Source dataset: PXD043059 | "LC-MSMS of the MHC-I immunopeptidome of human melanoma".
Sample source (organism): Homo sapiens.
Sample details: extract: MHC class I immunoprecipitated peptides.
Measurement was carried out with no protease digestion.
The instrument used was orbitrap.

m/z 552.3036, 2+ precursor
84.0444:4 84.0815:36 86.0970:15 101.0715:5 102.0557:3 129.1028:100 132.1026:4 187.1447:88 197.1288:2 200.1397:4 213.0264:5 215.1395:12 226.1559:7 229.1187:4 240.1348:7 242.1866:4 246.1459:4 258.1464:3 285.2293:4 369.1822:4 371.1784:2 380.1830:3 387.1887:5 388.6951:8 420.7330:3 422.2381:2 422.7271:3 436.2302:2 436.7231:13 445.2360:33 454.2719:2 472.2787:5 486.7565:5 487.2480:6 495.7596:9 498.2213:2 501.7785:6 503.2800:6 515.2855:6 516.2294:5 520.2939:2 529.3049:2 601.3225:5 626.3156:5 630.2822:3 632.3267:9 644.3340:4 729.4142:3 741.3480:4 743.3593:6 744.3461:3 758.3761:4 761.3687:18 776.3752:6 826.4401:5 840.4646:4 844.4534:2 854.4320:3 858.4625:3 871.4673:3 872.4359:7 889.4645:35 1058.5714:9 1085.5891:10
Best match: TLKEEKENL
Conf.: 95%
Competing matches: none in contention
Modified residues: none
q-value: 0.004
Source protein: Angiopoietin-1 (ANGPT1, Q15389)
Protein's organism: Homo sapiens
Measured neutral mass: 1102.593 Da
Order not shown by the fragments: none
Assignments: 84.0444 immonium E-H2O | 84.0815 immonium K-NH3 | 86.0970 immonium L/I | 102.0557 immonium E | 132.1026 y1 | 187.1447 a2 | 197.1288 b2-H2O | 215.1395 b2 | 229.1187 y2-NH3 | 240.1348 internal-KE-H2O | 242.1866 internal-LK | 246.1459 y2 | 258.1464 internal-KE | 387.1887 internal-KEE | 420.7330 b7-H2O²⁺ | 436.2302 y7-H2O²⁺ | 436.7231 y7-NH3²⁺ | 445.2360 y7²⁺ | 454.2719 b4-H2O | 472.2787 b4 | 486.7565 b8²⁺ | 501.7785 y8²⁺ | 503.2800 y4 | 515.2855 internal-KEEK | 516.2294 internal-EEKE | 601.3225 b5 | 632.3267 y5 | 729.4142 b6 | 743.3593 y6-H2O | 744.3461 y6-NH3 | 761.3687 y6 | 858.4625 b7 | 872.4359 y7-NH3 | 889.4645 y7